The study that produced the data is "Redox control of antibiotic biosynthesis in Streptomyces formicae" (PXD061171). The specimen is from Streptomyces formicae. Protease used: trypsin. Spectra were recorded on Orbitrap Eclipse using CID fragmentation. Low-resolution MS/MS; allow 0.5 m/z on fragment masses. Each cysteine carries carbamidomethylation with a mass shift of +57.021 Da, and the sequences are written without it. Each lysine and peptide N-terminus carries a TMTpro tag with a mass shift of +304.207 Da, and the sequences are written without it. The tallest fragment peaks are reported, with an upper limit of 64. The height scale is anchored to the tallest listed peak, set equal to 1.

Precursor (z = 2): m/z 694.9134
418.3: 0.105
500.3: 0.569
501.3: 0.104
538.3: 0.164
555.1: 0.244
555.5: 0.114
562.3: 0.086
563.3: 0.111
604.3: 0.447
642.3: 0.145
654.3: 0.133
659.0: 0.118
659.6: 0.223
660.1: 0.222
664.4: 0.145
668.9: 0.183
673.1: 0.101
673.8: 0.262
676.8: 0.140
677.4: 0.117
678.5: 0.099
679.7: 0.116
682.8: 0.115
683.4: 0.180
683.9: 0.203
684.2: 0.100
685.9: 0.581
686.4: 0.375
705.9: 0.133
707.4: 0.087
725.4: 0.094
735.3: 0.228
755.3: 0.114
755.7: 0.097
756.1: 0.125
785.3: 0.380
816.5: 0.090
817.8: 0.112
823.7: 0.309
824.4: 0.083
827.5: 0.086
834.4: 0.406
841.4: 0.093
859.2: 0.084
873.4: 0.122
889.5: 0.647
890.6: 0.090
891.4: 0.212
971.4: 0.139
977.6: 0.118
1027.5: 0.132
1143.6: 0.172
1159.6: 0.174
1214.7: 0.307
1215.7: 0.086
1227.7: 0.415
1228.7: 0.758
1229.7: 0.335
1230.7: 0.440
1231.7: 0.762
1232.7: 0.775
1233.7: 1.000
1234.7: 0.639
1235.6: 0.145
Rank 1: GNTSAVGPLLR
Confidence: confident
Modified residues: only the fixed ones | Mass error: +1.0 ppm | Bond coverage: 6 of 10 | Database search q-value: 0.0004 | Protein match: Transcriptional regulator, Cro/CI family (KY5_6882c, A0A291QJA9)
Fragment ions: 685.9 parent-H2O(2+) | 834.4 b6 | 1214.7 b10 | 735.3 b5 | 891.4 b7 | 664.4 b4 | 971.4 b8-NH3 | 654.3 y6 | 1027.5 y10 | 873.4 b7-H2O | 725.4 y7 | 816.5 b6-H2O | 1215.7 b10 M+1